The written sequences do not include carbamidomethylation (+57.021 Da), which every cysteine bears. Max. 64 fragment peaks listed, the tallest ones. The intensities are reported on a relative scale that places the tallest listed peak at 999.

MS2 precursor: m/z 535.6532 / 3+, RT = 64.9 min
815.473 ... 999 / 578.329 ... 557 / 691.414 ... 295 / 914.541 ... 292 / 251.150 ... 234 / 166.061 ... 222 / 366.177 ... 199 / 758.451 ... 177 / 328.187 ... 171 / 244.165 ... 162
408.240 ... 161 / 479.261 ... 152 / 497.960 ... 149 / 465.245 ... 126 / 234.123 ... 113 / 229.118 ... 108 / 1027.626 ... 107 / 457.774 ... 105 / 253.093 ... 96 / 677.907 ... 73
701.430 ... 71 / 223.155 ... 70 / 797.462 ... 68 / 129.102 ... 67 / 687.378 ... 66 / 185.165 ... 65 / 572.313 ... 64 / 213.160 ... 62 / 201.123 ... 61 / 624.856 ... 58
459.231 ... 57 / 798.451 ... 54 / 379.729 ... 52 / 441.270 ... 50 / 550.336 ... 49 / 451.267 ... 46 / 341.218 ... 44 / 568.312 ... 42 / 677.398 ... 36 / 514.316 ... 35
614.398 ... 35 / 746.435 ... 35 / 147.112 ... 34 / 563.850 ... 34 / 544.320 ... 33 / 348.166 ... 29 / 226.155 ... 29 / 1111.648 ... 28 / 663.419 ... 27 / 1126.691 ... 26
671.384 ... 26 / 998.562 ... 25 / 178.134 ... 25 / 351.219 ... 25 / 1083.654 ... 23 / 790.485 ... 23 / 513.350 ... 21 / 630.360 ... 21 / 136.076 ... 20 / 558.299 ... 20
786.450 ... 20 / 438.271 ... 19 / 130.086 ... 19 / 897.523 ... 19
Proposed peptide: IHDIVLVGGSTRIPK, 50%; alternatively IHDLVLVGGSTRIPK, 50%
Precursor neutral mass: 1603.938 Da
Identified fragments for the first candidate:
| m/z | ion |
|---|---|
| 815.473 | y8 |
| 578.329 | b5 |
| 691.414 | b6 |
| 914.541 | y9 |
| 251.150 | b2 |
| 366.177 | b3 |
| 758.451 | y7 |
| 328.187 | int(DIV) |
| 244.165 | y2 |
| 408.240 | y8++ |
| 479.261 | b4 |
| 497.960 | y14+++ |
| 465.245 | int(HDIV) |
| 229.118 | int(DI) |
| 1027.626 | y10 |
| 457.774 | y9++ |
| 253.093 | int(HD) |
| 677.907 | y13++ |
| 701.430 | y6 |
| 223.155 | a2 |
| 797.462 | y8-H2O |
| 129.102 | y1-H2O |
| 185.165 | int(IV-CO) |
| 213.160 | int(IV) |
| 201.123 | int(DI-CO) |
| 624.856 | b12++ |
| 798.451 | y8-NH3 |
| 379.729 | y7++ |
| 441.270 | int(DIVL) |
| 550.336 | a5 |
| 451.267 | a4 |
| 514.316 | y10++ |
| 614.398 | y5 |
| 746.435 | y14++ |
| 147.112 | y1 |
| 563.850 | y11++ |
| 348.166 | b3-H2O |
| 226.155 | y2-H2O |
| 663.419 | a6 |
| 1126.691 | y11 |
| 351.219 | y6++ |
| 790.485 | b7 |
| 513.350 | y4 |
| 130.086 | y1-NH3 |
| 897.523 | y9-NH3 |

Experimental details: Proteolytic enzyme: trypsin. Data were collected with HCD fragmentation on Orbitrap Exploris 480.